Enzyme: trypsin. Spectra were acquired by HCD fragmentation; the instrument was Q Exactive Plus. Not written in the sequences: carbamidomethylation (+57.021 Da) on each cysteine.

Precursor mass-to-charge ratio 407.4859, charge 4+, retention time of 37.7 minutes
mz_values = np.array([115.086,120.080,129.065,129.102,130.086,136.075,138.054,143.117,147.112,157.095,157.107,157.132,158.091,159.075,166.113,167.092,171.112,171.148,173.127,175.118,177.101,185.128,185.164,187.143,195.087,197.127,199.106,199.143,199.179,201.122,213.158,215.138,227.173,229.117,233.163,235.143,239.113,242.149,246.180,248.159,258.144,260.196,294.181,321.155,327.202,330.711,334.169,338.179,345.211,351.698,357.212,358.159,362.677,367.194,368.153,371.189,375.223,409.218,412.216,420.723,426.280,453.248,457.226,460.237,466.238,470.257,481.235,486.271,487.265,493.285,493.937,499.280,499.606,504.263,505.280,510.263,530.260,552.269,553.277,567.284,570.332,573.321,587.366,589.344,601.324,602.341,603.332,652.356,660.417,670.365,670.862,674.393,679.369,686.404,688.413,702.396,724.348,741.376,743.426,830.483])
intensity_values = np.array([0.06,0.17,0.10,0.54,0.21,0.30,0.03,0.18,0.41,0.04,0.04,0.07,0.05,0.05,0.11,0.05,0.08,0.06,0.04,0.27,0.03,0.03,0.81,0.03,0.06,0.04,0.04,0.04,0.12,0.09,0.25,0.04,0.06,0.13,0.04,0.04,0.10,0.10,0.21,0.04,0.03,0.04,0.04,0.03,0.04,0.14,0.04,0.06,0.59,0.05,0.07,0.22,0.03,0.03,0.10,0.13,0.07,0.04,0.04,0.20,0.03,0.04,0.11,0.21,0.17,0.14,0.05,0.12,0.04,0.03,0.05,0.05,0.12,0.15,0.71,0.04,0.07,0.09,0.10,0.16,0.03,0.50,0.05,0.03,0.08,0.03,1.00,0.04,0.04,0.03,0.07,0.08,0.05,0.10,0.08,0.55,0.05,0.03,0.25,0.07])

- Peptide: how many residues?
  A total of 14 residues.

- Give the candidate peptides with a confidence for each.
  LGVRYVVVGHSERR - 0.99

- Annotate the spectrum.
  505.28 y13³⁺ | 136.08 imm(Y) | 175.12 y1 | 420.72 y7²⁺ | 143.12 a2 | 470.26 y8²⁺ | 371.19 y6²⁺ | 486.27 y12³⁺ | 166.11 y2²⁺ | 171.11 b2 | 601.32 y10²⁺ | 688.41 b6 | 530.26 y4-NH3 | 670.86 y11-NH3²⁺ | 679.37 y11²⁺ | 724.35 y6-NH3 | 158.09 y1-NH3 | 660.42 a6 | 157.11 y1-H2O | 453.25 y11³⁺ | 334.17 y5-NH3²⁺ | 362.68 y6-NH3²⁺ | 426.28 b4 | 670.37 y11-H2O²⁺ | 741.38 y6 | 589.34 b5

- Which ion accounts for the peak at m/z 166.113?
  m/z 166.113 = y2²⁺; the last 2 residues (RR), charge 2+.

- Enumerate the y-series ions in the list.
  y1, y2, y6, y7, y8, y10, y11, y12 and y13.

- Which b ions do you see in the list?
  b2, b4, b5 and b6.

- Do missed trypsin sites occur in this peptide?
  The enzyme failed to cut after R4 and R13, giving a count of 2.